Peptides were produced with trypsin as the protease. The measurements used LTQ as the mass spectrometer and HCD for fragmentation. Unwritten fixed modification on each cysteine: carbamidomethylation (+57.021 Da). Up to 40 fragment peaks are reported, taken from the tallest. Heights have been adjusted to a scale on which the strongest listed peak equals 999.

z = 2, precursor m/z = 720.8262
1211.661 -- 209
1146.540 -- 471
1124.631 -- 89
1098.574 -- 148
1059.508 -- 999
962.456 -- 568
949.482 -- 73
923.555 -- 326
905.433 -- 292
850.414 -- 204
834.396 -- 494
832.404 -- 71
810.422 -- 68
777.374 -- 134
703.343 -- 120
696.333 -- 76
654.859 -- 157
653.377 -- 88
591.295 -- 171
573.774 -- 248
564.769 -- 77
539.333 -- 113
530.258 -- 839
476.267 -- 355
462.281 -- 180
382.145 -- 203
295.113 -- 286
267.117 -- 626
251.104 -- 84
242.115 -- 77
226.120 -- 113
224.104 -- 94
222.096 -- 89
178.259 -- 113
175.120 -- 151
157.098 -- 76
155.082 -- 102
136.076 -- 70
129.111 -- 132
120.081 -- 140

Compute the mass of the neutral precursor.
Computed: 1439.638 Da. Method: (m/z − 1.00728) × 2.

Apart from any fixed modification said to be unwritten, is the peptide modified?
No reportable modification.

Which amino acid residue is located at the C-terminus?
Arginine (R)

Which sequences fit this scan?
MYSPGAGWDGIMR (prob. 0.99)

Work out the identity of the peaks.
mz,ion
1059.508,y10
530.258,y10²⁺
267.117,a2
962.456,y9
834.396,y7
1146.540,y11
476.267,y4
905.433,y8
295.113,b2
573.774,y11²⁺
382.145,b3
591.295,y5
175.120,y1
777.374,y6
226.120,int. PGA
155.082,int. PG
224.104,int. SPG-H2O
251.104,int. YS
564.769,y11-H2O²⁺
242.115,int. SPG
136.076,immonium Y

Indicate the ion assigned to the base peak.
The ion at m/z 1059.508 is y10, corresponding to the last 10 residues (PGAGWDGIMR), charge 1+.

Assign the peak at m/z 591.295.
m/z 591.295 is due to y5, that is, the last 5 residues (DGIMR), charge 1+.

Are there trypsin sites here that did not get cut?
No site was missed.

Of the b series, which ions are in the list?
b2 and b3.